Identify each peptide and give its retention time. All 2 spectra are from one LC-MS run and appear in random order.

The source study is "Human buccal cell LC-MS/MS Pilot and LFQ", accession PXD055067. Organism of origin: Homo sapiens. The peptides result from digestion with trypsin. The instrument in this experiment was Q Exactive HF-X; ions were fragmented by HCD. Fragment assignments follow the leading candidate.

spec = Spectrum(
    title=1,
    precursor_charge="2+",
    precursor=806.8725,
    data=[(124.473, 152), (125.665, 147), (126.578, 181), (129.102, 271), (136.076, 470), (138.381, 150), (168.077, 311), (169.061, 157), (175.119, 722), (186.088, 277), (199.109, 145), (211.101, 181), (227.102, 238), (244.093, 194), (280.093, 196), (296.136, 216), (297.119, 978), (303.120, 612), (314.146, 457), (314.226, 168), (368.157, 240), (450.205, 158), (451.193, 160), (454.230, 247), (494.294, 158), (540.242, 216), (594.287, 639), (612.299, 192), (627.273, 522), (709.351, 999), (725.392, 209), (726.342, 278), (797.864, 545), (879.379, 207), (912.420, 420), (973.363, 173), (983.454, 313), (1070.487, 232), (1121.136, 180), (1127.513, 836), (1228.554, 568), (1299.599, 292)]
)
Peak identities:
175.119: y1 +R
540.242: y4 +SYD
627.273: y5 +S
726.342: y6 +V
912.420: y7 +W
983.454: y8 +A
1070.487: y9 +S
1127.513: y10 +G
1228.554: y11 +T
1299.599: y12 +A
186.088: b2 +QG
314.146: b3 +Q
168.077: b2-H2O
169.061: b2-NH3
296.136: b3-H2O
297.119: b3-NH3
368.157: b4-NH3
797.864: precursor-H2O++
136.076: immonium Y
What it could be:
- QGQATGSAWVSSYDR: very strong
Elution time: 33.9 minutes

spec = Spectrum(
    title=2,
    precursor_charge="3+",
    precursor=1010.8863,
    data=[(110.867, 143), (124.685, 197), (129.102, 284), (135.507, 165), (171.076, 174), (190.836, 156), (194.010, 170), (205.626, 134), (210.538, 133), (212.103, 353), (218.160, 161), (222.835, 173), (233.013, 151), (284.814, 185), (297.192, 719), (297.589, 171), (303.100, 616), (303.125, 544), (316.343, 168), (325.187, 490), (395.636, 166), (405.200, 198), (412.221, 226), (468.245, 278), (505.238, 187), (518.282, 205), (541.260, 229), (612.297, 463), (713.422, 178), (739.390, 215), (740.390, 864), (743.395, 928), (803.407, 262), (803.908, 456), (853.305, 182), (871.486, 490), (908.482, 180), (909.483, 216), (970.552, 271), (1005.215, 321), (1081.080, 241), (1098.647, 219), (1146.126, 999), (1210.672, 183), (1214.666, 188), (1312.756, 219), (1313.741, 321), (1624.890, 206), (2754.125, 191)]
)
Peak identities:
405.200: y3 +EEK
518.282: y4 +L
743.395: y6 +PQ
871.486: y7 +K
970.552: y8 +V
1098.647: y9 +K
1312.756: y11 +VD
713.422: y12++ +I
1146.126: y20++
212.103: b3 +PGG
325.187: b4 +L
412.221: b5 +S
541.260: b6 +E
612.297: b7 +A
740.390: b8 +K
908.482: b10 +PA
803.407: b16++
909.483: b18++ +IV
1313.741: b25++
129.102: y1-H2O
297.192: a4
1005.215: precursor-NH3+++
468.245: int. PEIQ
803.908: b16++ M+1
What it could be:
- PGGLSEAKPATPEIQEIVDKVKPQLEEK: very strong
Elution time: 52.7 minutes